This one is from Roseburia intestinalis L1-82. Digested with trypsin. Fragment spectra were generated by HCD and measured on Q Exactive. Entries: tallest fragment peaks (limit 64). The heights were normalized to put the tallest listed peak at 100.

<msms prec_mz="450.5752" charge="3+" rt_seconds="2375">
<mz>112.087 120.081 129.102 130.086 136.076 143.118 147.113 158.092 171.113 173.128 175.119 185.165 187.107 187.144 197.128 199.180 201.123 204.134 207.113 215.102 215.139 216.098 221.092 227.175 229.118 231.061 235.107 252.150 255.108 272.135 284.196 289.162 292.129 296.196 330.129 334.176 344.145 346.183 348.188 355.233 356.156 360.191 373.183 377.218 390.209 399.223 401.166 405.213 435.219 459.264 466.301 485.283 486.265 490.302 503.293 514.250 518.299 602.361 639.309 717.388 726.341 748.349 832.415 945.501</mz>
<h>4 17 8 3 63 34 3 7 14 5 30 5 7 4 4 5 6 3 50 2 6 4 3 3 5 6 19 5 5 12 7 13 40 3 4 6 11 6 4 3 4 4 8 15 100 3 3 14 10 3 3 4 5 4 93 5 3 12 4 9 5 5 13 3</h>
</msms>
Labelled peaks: y1 +R (175.119), y2 +N (289.162), y3 +T (390.209), y4 +I (503.293), y4^2+ (252.150), y5 +V (602.361), y6 +D (717.388), y7 +D (832.415), y8 +I (945.501), b2 +AY (235.107), b3 +G (292.129), b4 +L (405.213), b5 +I (518.299), b7 +DD (748.349), y1-NH3 (158.092), y2-NH3 (272.135), y3-NH3 (373.183), y4-H2O (485.283), y4-NH3 (486.265), a2 (207.113), a4 (377.218), a5 (490.302), internal GL-CO (143.118), internal GL (171.113), internal DV-CO (187.107), internal IT-CO (187.144), internal IT-H2O (197.128), internal LI-CO (199.180), internal ID-CO (201.123), internal DV (215.102), internal IT (215.139), internal TN (216.098), internal YG (221.092), internal LI (227.175), internal ID (229.118), internal DD (231.061), internal GLI (284.196), internal DDV (330.129), internal YGL (334.176), internal IDD (344.145), internal GLID (399.223), imm(R-NH3) (112.087), imm(Y) (136.076)
Putative peptide: AYGLIDDVITNR
Confidence: 99%
Elemental formula: C59H96N16O20; Share of listed intensity explained: 86%; Backbone bonds with an ion: 10 of 11; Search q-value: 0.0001; From protein: ATP-dependent Clp protease proteolytic subunit (clpP, C7GE01); Position in protein: 182-193; Organism: Roseburia intestinalis; Precursor neutral mass: 1348.704 Da; Order not fixed by the main ion series: A1-Y2